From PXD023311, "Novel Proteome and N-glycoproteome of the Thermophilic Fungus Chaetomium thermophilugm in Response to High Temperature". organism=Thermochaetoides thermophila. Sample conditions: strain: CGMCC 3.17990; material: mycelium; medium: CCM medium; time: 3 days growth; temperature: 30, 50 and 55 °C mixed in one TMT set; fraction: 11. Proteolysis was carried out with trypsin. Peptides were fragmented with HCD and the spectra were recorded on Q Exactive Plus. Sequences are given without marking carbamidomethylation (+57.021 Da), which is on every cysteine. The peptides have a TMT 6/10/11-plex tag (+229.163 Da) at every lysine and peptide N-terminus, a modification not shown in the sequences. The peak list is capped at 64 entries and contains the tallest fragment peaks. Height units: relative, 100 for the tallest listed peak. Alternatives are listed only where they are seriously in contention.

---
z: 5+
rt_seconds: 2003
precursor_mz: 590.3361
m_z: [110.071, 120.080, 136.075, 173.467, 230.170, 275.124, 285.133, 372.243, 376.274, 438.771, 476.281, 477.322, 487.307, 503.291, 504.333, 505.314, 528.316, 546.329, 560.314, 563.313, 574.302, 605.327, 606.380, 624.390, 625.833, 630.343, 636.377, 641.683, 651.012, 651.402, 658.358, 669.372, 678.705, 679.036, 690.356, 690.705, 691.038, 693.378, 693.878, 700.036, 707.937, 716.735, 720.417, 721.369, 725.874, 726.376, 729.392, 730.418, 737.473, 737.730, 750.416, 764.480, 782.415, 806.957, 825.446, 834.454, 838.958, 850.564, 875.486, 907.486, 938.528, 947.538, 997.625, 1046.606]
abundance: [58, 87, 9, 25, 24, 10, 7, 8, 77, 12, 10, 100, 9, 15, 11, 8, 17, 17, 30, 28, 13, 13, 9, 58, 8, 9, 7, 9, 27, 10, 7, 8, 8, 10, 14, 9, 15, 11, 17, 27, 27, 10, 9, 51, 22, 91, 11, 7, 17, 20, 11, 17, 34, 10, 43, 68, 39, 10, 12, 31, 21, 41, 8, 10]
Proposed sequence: AAM(+15.99)KENMEALIHHFLLFTK, probability 99%
Modified residues: oxidation on M3; Elemental formula: C127[13C]12H222N29[15N]3O33S2; Calculated monoisotopic mass: 2946.6432 Da; Matched intensity: 53%; Bonds covered: 16 of 18; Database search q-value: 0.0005; Species: Chaetomium thermophilum; Neutral mass: 2946.644 Da; Order taken from the database: A1-A2, M3-K4
Fragment assignments: 477.322 = y(2), 120.080 = Imm-F, 376.274 = y(1), 624.390 = y(3), 110.071 = Imm-H, 838.958 = b(11)^2+, 782.415 = b(10)^2+, 907.486 = b(12)^2+, 560.314 = b(6)^2+, 651.012 = b(13)^3+, 700.036 = b(14)^3+, 230.170 = intact tag, 725.874 = b(9)^2+, 737.730 = b(15)^3+, 737.473 = y(4), 503.291 = b(5)^2+, 690.356 = b(8)^2+, 605.327 = b(12)^3+, 438.771 = b(4)^2+, 275.124 = internal HH, 850.564 = y(5), 487.307 = internal KE, 606.380 = y(3)-H2O, 372.243 = b(2), 997.625 = y(6), 625.833 = b(7)^2+, 636.377 = y(8)^2+, 285.133 = internal HF